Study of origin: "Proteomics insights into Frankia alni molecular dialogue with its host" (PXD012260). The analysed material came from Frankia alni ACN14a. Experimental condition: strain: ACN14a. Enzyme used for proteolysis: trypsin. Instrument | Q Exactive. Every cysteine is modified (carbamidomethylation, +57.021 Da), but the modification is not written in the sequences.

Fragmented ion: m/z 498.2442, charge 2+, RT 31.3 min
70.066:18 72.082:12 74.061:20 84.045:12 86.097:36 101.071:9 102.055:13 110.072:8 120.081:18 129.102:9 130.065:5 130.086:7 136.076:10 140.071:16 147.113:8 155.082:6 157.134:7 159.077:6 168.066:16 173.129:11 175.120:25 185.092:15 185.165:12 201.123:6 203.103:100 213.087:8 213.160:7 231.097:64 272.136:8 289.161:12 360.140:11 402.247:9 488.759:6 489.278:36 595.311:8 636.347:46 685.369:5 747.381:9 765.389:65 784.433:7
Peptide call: TEEFSLNR
Reliability: secure
PTMs: none
Formula: C42H66N12O16
Precursor mass error: +1.9 ppm
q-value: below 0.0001
From protein: Oxidoreductase, short chain dehydrogenase family (FRAAL4695, Q0RGP9)
Location: 182-189
Protein's organism: Frankia alni
Measured neutral mass: 994.474 Da
Identified fragments:
70.066 18 none
72.082 12 none
74.061 20 a1
84.045 12 imm E-H2O
86.097 36 imm L/I
101.071 9 none
102.055 13 imm E
110.072 8 none
120.081 18 imm F
129.102 9 none
130.065 5 none
130.086 7 none
136.076 10 none
140.071 16 none
147.113 8 none
155.082 6 none
157.134 7 none
159.077 6 none
168.066 16 none
173.129 11 int SL-CO
175.120 25 y1
185.092 15 none
185.165 12 none
201.123 6 int SL
203.103 100 a2
213.087 8 b2-H2O
213.160 7 none
231.097 64 b2
272.136 8 y2-NH3
289.161 12 y2
360.140 11 b3
402.247 9 y3
488.759 6 none
489.278 36 y4
595.311 8 none
636.347 46 y5
685.369 5 none
747.381 9 y6-H2O
765.389 65 y6
784.433 7 none